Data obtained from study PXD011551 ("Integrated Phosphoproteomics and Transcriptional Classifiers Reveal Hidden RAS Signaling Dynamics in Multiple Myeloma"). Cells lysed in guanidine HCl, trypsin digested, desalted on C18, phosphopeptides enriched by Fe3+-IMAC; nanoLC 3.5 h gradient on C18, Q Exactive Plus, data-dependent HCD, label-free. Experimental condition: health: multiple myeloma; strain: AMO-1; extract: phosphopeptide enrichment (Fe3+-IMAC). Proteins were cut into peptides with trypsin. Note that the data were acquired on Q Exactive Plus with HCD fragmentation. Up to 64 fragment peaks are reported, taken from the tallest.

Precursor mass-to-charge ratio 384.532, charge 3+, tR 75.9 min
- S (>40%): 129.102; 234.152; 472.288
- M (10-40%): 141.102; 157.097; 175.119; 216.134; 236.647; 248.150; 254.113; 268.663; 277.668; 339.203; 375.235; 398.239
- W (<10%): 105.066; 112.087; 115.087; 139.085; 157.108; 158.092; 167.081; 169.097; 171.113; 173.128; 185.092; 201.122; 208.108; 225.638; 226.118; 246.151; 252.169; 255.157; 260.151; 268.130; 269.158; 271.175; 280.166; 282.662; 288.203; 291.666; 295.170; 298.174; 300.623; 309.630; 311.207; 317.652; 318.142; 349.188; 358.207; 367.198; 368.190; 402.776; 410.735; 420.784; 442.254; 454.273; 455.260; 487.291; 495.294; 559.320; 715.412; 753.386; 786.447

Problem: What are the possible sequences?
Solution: SKLS[Phospho]PSPSLR
How sure: secure
Other possibilities: none

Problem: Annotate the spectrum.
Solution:
y1: 175.12
y2: 288.20
y3: 375.24
y4: 472.29
y4^2: 236.65
y5: 559.32
y5^2: 280.17
b2: 216.13
y1-H2O: 157.11
y1-NH3: 158.09
y2-NH3: 271.18
y3-NH3: 358.21
y4-H2O: 454.27
y4-NH3: 455.26
b3-H2O: 311.21
b4-H3PO4: 398.24
b5-H3PO4: 495.29
b5-H3PO4^2: 248.15
b6-H3PO4^2: 291.67
int(PS-CO): 157.10
int(PS-H2O): 167.08
int(SL-CO): 173.13
int(PS): 185.09
int(SL): 201.12
int(PSL): 298.17
Imm-R-NH3: 112.09